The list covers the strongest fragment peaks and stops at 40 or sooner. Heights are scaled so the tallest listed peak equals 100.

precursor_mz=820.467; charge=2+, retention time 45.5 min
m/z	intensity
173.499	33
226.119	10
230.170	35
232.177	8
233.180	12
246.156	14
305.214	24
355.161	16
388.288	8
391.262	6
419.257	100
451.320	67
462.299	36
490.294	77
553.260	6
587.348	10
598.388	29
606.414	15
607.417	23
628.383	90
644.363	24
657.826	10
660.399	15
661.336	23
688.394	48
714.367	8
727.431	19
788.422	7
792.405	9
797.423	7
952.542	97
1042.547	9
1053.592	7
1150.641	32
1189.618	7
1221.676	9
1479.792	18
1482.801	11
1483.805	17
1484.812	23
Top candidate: [+304.2071]-NAPTPQEFK[+304.2071]
Match confidence: 99%
Bond coverage: 7 of 8; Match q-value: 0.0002; Protein match: Neural cell adhesion molecule 1 (Ncam1, P13596); Position in protein: 122-130; Taxon: Rattus norvegicus; Neutral mass: 1638.919 Da
Labelled peaks:
173.499	33	?
226.119	10	int. PQ
230.170	35	?
232.177	8	?
233.180	12	?
246.156	14	?
305.214	24	intact tag
355.161	16	int. PQE
388.288	8	?
391.262	6	a1+
419.257	100	b1+
451.320	67	y1+
462.299	36	a2+
490.294	77	b2+
553.260	6	int. PTPQE
587.348	10	b3+
598.388	29	y2+
606.414	15	?
607.417	23	?
628.383	90	?
644.363	24	?
657.826	10	?
660.399	15	a4+
661.336	23	?
688.394	48	b4+
714.367	8	?
727.431	19	y3+
788.422	7	?
792.405	9	?
797.423	7	?
952.542	97	y5+
1042.547	9	b7+
1053.592	7	y6+
1150.641	32	y7+
1189.618	7	b8+
1221.676	9	y8+
1479.792	18	?
1482.801	11	?
1483.805	17	?
1484.812	23	?

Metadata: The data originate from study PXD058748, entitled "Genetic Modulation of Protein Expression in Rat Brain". The biological source of the sample is Rattus norvegicus. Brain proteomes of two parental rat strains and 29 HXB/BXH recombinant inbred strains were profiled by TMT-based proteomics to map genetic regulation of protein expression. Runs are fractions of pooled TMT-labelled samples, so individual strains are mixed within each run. The sample: material: whole brain. Peptides were produced with trypsin as the protease. Measured on Orbitrap Fusion (HCD).